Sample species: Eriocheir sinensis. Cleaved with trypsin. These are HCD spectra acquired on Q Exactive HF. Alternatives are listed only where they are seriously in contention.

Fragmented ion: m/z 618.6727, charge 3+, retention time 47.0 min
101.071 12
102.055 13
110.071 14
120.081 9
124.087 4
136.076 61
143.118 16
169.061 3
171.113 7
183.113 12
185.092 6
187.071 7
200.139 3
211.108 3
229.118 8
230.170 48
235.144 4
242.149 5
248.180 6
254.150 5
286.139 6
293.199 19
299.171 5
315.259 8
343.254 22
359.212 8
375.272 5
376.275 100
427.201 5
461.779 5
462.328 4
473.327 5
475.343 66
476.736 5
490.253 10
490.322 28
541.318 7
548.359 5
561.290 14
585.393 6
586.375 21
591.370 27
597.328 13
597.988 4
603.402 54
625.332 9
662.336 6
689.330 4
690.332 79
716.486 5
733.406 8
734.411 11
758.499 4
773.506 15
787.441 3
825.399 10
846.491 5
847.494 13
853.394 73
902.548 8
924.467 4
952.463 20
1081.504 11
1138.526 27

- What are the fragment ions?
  {"101.071": "Imm-Q", "102.055": "Imm-E", "136.076": "Imm-Y", "143.118": "internal GI-28", "169.061": "internal EG-18", "171.113": "internal GI", "187.071": "internal EG", "211.108": "internal VE-18", "229.118": "internal VE", "230.170": "whole tag", "242.149": "internal IQ", "286.139": "internal VEG", "299.171": "internal GIQ", "359.212": "b1", "376.275": "y1", "475.343": "y2", "490.253": "b2", "561.290": "b3", "585.393": "y3-18", "586.375": "y3-17", "603.402": "y3", "662.336": "a4", "690.332": "b4", "716.486": "y4", "773.506": "y5", "825.399": "a5", "853.394": "b5", "902.548": "y6", "924.467": "a6", "952.463": "b6", "1081.504": "b7", "1138.526": "b8"}

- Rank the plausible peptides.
  [+229.1629]-EMAEYVEGIQVK[+229.1629], 99%

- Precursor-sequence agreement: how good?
  The deviation from the calculated m/z of 618.6743 is -2.6 ppm.

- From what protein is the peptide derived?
  superoxide dismutase (MnSOD, I6LKW8), residues 43 to 54.

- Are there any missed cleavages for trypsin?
  No.

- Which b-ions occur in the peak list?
  b1, b2, b3, b4, b5, b6, b7 and b8.